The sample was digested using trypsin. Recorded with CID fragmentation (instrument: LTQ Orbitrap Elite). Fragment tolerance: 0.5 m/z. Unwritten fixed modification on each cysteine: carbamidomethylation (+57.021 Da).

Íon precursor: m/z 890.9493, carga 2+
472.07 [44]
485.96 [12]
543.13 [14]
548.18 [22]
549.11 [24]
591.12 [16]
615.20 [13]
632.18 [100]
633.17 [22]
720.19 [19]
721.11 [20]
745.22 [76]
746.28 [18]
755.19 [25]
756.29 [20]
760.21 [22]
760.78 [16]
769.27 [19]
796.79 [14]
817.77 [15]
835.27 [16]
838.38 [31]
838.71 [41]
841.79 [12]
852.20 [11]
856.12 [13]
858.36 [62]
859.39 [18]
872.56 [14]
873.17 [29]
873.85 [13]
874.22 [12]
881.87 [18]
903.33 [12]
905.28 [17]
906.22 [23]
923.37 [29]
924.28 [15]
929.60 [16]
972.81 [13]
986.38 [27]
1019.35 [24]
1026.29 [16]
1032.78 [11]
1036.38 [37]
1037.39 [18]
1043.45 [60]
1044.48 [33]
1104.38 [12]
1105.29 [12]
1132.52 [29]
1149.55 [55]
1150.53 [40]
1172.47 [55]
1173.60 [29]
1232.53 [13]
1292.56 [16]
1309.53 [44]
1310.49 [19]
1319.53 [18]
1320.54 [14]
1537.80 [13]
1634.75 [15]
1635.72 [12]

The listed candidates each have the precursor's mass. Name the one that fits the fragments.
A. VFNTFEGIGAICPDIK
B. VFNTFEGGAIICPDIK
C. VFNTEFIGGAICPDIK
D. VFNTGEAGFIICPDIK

VFNTFEGGAIICPDIK (B).

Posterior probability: 0.99
Ion assignments: [(472.07, "y4"), (591.12, "b5-18"), (615.20, "y5-17"), (632.18, "y5"), (633.17, "y5 isotope"), (720.19, "b6-18"), (721.11, "b6-17"), (745.22, "y6"), (746.28, "y6 isotope"), (835.27, "b8-17"), (852.20, "b8"), (858.36, "y7"), (859.39, "y7 isotope"), (881.87, "precursor-18^2"), (905.28, "b9-18"), (906.22, "b9-17"), (923.37, "b9"), (924.28, "b9 isotope"), (986.38, "y9"), (1019.35, "b10-17"), (1036.38, "b10"), (1037.39, "b10 isotope"), (1043.45, "y10"), (1044.48, "y10 isotope"), (1132.52, "b11-17"), (1149.55, "b11"), (1150.53, "b11 isotope"), (1172.47, "y11"), (1173.60, "y11 isotope"), (1292.56, "b12-17"), (1309.53, "b12"), (1310.49, "b12 isotope"), (1319.53, "y12"), (1320.54, "y12 isotope"), (1634.75, "b15"), (1635.72, "b15 isotope")]